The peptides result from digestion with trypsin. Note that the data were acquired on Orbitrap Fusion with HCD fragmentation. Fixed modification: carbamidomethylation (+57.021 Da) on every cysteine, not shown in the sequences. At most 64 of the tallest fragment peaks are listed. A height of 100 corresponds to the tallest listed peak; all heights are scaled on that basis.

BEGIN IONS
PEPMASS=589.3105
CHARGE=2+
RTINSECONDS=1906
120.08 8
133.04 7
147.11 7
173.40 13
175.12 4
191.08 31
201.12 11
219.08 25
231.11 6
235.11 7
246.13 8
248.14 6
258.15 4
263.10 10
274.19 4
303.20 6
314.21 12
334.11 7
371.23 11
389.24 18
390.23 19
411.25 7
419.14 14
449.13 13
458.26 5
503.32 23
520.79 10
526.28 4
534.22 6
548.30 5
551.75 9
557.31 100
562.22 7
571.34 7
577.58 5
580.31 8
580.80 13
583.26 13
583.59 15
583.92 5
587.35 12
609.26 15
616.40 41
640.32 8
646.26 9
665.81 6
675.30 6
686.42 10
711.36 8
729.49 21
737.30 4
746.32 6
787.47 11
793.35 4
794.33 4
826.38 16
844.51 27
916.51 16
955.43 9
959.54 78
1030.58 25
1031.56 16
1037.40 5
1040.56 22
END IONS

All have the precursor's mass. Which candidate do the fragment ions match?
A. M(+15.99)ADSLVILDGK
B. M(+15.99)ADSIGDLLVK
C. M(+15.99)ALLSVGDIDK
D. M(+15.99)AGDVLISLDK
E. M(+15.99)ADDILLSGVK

Best fit: E
The matched b and y ions number 7 for A, 7 for B, 4 for C, 4 for D and 14 for E.

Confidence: 99%
Peak annotations: 147.11 (y1), 191.08 (a2), 201.12 (int LS), 219.08 (b2), 258.15 (int LSG), 303.20 (y3), 314.21 (int LLS), 334.11 (b3), 371.23 (int LLSG), 390.23 (y4), 449.13 (b4), 503.32 (y5), 534.22 (a5), 557.31 (precursor-CH4SO(2+)), 562.22 (b5), 580.31 (precursor-H2O(2+)), 580.80 (precursor-NH3(2+)), 616.40 (y6), 675.30 (b6), 729.49 (y7), 844.51 (y8), 959.54 (y9), 1030.58 (y10)
Likely interfering peptide: FDETVELAVR, charge 2, m/z 589.81; its peaks: 175.12 (y1), 263.10 (b2), 274.19 (y2), 587.35 (y5), 686.42 (y6), 787.47 (y7), 916.51 (y8)